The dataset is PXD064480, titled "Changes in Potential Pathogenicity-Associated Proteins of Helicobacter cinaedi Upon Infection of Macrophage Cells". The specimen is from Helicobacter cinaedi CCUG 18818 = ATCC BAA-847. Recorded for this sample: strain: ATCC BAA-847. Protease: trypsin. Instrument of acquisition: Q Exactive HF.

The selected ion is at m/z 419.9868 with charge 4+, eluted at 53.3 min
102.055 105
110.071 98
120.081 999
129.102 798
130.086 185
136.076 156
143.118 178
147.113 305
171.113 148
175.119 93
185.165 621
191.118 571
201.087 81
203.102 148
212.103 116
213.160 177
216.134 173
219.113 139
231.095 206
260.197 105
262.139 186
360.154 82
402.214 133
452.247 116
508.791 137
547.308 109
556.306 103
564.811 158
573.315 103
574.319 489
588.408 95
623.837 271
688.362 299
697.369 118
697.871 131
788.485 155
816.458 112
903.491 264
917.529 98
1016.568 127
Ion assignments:
147.113  y(1)
262.139  y(2)
574.319  y(5)
688.362  y(6)
816.458  y(7)
903.491  y(8)
452.247  y(8)++
1016.568  y(9)
508.791  y(9)++
573.315  y(10)++
623.837  y(11)++
697.369  y(12)++
213.160  b(2)
129.102  y(1)-H2O
130.086  y(1)-NH3
556.306  y(5)-H2O
185.165  a(2)
143.118  internal VA-CO
171.113  internal VA
191.118  internal AF-CO
212.103  internal NP
216.134  internal SK
219.113  internal AF
102.055  imm(E)
120.081  imm(F)
697.871  y(12)++ isotope
First choice: IVAFTELSKNPSKDK
Match confidence: secure, 99%
Alternative assignments: none close
Chemical formula: C75H125N19O24
Calculated monoisotopic mass: 1675.9145 Da
Precursor error: +2.1 ppm
Share of listed intensity explained: 80%
Cleavages seen: 11 of 14
Organism: Helicobacter cinaedi
Measured neutral mass: 1675.918 Da
Stretches of unproven order: I1-V2, P11-K13